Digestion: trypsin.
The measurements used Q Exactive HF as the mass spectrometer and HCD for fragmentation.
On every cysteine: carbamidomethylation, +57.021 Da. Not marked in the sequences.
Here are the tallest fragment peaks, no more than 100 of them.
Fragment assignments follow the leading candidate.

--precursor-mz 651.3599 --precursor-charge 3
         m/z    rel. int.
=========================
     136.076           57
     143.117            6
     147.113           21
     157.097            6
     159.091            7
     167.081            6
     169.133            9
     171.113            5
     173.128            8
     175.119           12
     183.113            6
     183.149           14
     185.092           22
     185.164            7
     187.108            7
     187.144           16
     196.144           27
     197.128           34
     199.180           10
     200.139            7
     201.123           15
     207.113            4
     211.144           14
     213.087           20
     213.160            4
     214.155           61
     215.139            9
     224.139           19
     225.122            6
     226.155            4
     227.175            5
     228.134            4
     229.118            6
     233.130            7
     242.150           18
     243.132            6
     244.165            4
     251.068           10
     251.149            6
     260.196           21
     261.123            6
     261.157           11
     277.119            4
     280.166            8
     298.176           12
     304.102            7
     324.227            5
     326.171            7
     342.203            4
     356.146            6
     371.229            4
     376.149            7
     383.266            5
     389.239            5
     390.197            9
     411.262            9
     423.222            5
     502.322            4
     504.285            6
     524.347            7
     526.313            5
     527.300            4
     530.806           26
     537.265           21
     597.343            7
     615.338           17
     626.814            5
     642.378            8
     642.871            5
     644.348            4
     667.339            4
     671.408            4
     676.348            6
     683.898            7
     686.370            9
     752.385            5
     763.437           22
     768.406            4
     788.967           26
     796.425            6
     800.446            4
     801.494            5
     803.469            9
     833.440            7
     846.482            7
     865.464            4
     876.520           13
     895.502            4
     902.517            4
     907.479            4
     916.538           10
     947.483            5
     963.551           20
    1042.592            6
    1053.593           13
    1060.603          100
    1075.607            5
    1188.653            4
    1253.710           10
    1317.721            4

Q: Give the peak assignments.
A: 136.076: immonium Y | 147.113: y1 | 233.130: a2 | 260.196: y2 | 261.123: b2 | 324.227: int(PLI) | 326.171: int(DPL) | 342.203: int(VIE) | 371.229: y3-H2O | 376.149: b3 | 389.239: y3 | 411.262: int(PLIS) | 423.222: int(PDPL) | 502.322: y4 | 524.347: int(PLISL) | 526.313: y14+++ | 527.300: y9++ | 626.814: b11++ | 667.339: b12-H2O++ | 676.348: b12++ | 683.898: y12++ | 788.967: y14++ | 846.482: y15++ | 916.538: y8 | 1053.593: y9 | 1253.710: y11

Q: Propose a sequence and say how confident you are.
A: YPDPLISLHDTVVIEIK
P(correct): 0.99